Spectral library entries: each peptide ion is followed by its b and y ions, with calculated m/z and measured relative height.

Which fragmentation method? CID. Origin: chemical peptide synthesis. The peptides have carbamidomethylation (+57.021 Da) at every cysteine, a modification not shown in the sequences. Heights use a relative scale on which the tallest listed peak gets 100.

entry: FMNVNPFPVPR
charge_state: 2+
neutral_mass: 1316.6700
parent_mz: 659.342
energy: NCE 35
mass_to_charge: [272.172, 279.116, 356.711, 371.240, 393.159, 413.732, 463.266, 468.293, 492.228, 520.288, 585.808, 606.270, 615.361, 703.323, 712.414, 826.457, 850.392, 925.525, 947.444, 1039.568, 1046.513, 1143.566, 1170.609]
intensity: [24.0, 8.0, 2.0, 4.0, 14.0, 7.0, 2.0, 31.0, 22.0, 12.0, 37.0, 41.0, 31.0, 6.0, 100.0, 66.0, 13.0, 13.0, 3.0, 16.0, 23.0, 4.0, 10.0]
annotation: ["y2", "b2", "y6++", "y3", "b3", "y7++", "y8++", "y4", "b4", "y9++", "y10++", "b5", "y5", "b6", "y6", "y7", "b7", "y8", "b8", "y9", "b9", "b10", "y10"]

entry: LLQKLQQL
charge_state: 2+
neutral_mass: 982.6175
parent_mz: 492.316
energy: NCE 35
mass_to_charge: [227.175, 242.168, 260.160, 355.234, 362.739, 379.232, 388.219, 426.769, 435.774, 483.329, 501.303, 596.413, 629.398, 724.472, 757.457, 852.530, 870.541]
intensity: [40.0, 18.0, 15.0, 17.0, 5.0, 17.0, 7.0, 79.0, 50.0, 84.0, 3.0, 15.0, 26.0, 40.0, 100.0, 15.0, 4.0]
annotation: ["b2", "b4++", "y2", "b3", "b6++", "y6++", "y3", "b7++", "y7++", "b4", "y4", "b5", "y5", "b6", "y6", "b7", "y7"]

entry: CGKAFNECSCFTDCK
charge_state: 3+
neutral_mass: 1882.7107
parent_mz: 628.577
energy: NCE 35
mass_to_charge: [211.589, 218.059, 262.113, 282.634, 307.143, 339.655, 346.154, 404.176, 415.662, 417.191, 422.170, 459.178, 484.192, 523.218, 527.708, 539.194, 564.260, 603.715, 607.723, 660.736, 670.286, 678.303, 681.257, 731.781, 769.789, 789.294, 807.345, 830.317, 833.837, 862.347, 869.310, 917.349, 967.376, 1054.408, 1077.380]
intensity: [2.8, 2.8, 5.6, 2.8, 47.2, 2.8, 11.1, 50.0, 13.9, 8.3, 33.3, 13.9, 100.0, 66.7, 47.2, 58.3, 38.9, 8.3, 61.1, 11.1, 97.2, 25.0, 25.0, 22.2, 13.9, 72.2, 41.7, 52.8, 8.3, 5.6, 25.0, 88.9, 13.9, 8.3, 27.8]
annotation: ["y3++", "b2", "y4++", "b5++", "y2", "b6++", "b3", "b7++", "y6++", "b4", "y3", "y7++", "b8++", "y4", "b9++", "y8++", "b5", "y9++", "b10++", "y10++", "y5", "b6", "b11++", "b12++", "y12++", "b13++", "b7", "y6", "y13++", "y14++", "b14++", "y7", "b8", "b9", "y8"]

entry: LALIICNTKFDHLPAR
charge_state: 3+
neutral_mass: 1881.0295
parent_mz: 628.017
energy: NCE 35
mass_to_charge: [185.128, 297.180, 298.213, 343.209, 411.297, 428.227, 456.293, 492.275, 514.302, 524.381, 542.799, 587.836, 593.352, 599.820, 679.835, 684.411, 708.379, 713.879, 736.377, 770.421, 792.919, 798.454, 818.948, 849.461, 854.466, 855.447, 884.980, 1289.692]
intensity: [3.0, 2.0, 12.0, 7.0, 8.0, 3.0, 4.0, 2.0, 3.0, 2.0, 3.0, 3.0, 8.0, 7.0, 37.0, 2.0, 1.0, 5.0, 100.0, 6.0, 63.0, 2.0, 2.0, 60.0, 2.0, 3.0, 14.0, 2.0]
annotation: ["b2", "y5++", "b3", "y3", "b4", "y7++", "y4", "y8++", "b9++", "b5", "y9++", "b10++", "y5", "y10++", "y11++", "b6", "y6", "b12++", "y12++", "b13++", "y13++", "b7", "b14++", "y14++", "b15++", "y7", "y15++", "b11"]

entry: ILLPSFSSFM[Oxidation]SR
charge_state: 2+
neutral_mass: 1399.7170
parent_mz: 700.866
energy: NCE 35
mass_to_charge: [227.175, 340.259, 409.186, 524.344, 531.240, 556.255, 587.782, 643.287, 644.324, 671.413, 730.319, 758.445, 877.387, 964.419, 1061.472, 1174.556]
intensity: [13.0, 14.0, 1.0, 1.0, 96.0, 3.0, 66.0, 5.0, 2.0, 5.0, 10.0, 2.0, 4.0, 3.0, 100.0, 10.0]
annotation: ["b2", "b3", "y3", "b5", "y9++", "y4", "y10++", "y5", "y11++", "b6", "y6", "b7", "y7", "y8", "y9", "y10"]

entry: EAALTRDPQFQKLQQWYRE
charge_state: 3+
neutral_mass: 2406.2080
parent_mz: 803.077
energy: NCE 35
mass_to_charge: [272.124, 304.162, 385.208, 427.722, 467.225, 486.256, 565.285, 575.804, 629.315, 642.357, 653.304, 713.367, 749.904, 757.384, 777.397, 781.363, 825.923, 854.437, 877.963, 883.436, 909.421, 961.487, 982.495, 1012.011, 1022.505, 1068.553, 1129.564, 1130.585, 1150.600, 1257.622, 1278.659, 1385.717, 1425.727]
intensity: [3.0, 4.0, 1.0, 1.0, 5.0, 1.0, 1.0, 4.0, 2.0, 4.0, 8.0, 6.0, 13.0, 85.0, 1.0, 15.0, 100.0, 1.0, 1.0, 2.0, 20.0, 2.0, 11.0, 9.0, 18.0, 8.0, 6.0, 3.0, 6.0, 8.0, 3.0, 1.0, 2.0]
annotation: ["b3", "y2", "b4", "b8++", "y3", "b5", "b10++", "y8++", "b11++", "b6", "y4", "y10++", "b13++", "b7", "y11++", "y5", "y12++", "b8", "b15++", "y13++", "y6", "y14++", "b9", "y15++", "y7", "y16++", "b10", "b18++", "y8", "b11", "y9", "b12", "y10"]

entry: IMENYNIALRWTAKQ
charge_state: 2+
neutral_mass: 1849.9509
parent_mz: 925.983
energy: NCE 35
mass_to_charge: [275.171, 346.208, 374.174, 447.256, 487.283, 488.217, 600.846, 609.819, 633.336, 651.281, 682.378, 702.858, 739.399, 753.382, 765.324, 788.901, 789.437, 803.920, 852.948, 869.441, 878.408, 902.521, 949.445, 973.558, 1062.529, 1086.642, 1200.685, 1218.630, 1363.748, 1404.709, 1477.791, 1505.757, 1576.794, 1606.834, 1704.889]
intensity: [5.0, 10.0, 4.0, 8.0, 7.0, 5.0, 4.0, 4.0, 23.0, 10.0, 12.0, 3.0, 49.0, 10.0, 14.0, 16.0, 66.0, 100.0, 44.0, 29.0, 29.0, 40.0, 11.0, 90.0, 14.0, 23.0, 37.0, 59.0, 11.0, 27.0, 14.0, 55.0, 69.0, 36.0, 16.0]
annotation: ["y2", "y3", "b3", "y4", "y8++", "b4", "y10++", "b10++", "y5", "b5", "y11++", "b11++", "y12++", "b12++", "b6", "b13++", "y6", "y13++", "b14++", "y14++", "b7", "y7", "b8", "y8", "b9", "y9", "y10", "b10", "y11", "b11", "y12", "b12", "b13", "y13", "b14"]

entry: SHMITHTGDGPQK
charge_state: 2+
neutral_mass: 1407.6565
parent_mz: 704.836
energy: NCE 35
mass_to_charge: [225.098, 356.139, 372.224, 429.246, 469.223, 470.728, 544.273, 570.270, 592.790, 601.294, 631.783, 661.320, 808.377, 839.401, 865.398, 940.448, 980.425, 1037.447, 1053.532, 1134.500, 1184.573, 1262.558]
intensity: [27.0, 66.2, 4.1, 98.6, 27.0, 5.4, 6.8, 16.2, 29.7, 21.6, 68.9, 16.2, 13.5, 40.6, 4.1, 85.2, 100.0, 8.1, 59.5, 1.4, 55.4, 6.8]
annotation: ["b2", "b3", "y3", "y4", "b4", "y9++", "y5", "b5", "y11++", "y6", "b12++", "y12++", "b7", "y8", "b8", "y9", "b9", "b10", "y10", "b11", "y11", "b12"]

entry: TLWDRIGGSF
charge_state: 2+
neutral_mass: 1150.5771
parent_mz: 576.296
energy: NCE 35
mass_to_charge: [166.086, 215.139, 253.118, 310.140, 367.161, 376.190, 393.219, 401.218, 450.240, 469.230, 480.245, 493.756, 516.245, 525.772, 636.346, 672.346, 751.373, 785.430, 842.452, 899.473, 937.453, 986.505]
intensity: [1.1, 23.9, 5.7, 5.7, 4.5, 3.4, 5.7, 10.2, 3.4, 73.9, 19.3, 19.3, 4.5, 8.0, 8.0, 12.5, 21.6, 22.7, 12.5, 6.8, 100.0, 9.1]
annotation: ["y1", "b2", "y2", "y3", "y4", "y7++", "b6++", "b3", "b8++", "y8++", "y5", "b9++", "b4", "y9++", "y6", "b5", "y7", "b6", "b7", "b8", "y8", "b9"]